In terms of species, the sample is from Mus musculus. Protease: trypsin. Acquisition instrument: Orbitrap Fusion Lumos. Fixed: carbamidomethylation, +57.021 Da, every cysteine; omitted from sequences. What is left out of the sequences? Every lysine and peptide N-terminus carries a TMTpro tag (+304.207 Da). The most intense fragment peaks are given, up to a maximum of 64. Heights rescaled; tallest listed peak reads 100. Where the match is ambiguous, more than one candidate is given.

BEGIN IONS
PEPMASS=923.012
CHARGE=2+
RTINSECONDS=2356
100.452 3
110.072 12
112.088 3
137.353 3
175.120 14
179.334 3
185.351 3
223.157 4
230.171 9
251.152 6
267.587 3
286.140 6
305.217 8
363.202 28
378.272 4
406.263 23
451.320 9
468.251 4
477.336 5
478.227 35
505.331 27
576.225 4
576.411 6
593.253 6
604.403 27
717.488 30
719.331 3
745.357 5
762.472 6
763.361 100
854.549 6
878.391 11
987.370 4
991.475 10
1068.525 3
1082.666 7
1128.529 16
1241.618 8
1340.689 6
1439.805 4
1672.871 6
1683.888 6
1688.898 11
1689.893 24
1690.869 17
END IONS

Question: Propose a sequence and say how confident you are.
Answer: TVVLHIDGLDDTSR (confidence 99%)

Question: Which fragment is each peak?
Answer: y7 at 763.36 | y4 at 478.23 | b4 at 717.49 | y3 at 363.20 | b3 at 604.40 | b2 at 505.33 | b1 at 406.26 | y10 at 1128.53 | y1 at 175.12 | immonium H at 110.07 | y8 at 878.39 | y9 at 991.48 | y11 at 1241.62 | tag ion at 305.22 | b7 at 1082.67 | y12 at 1340.69 | b5 at 854.55 | y5 at 593.25 | int IDG at 286.14 | int LH at 251.15 | a3 at 576.41 | y7-H2O at 745.36 | a2 at 477.34 | int LH-CO at 223.16 | a1 at 378.27 | y5-NH3 at 576.23 | immonium R-NH3 at 112.09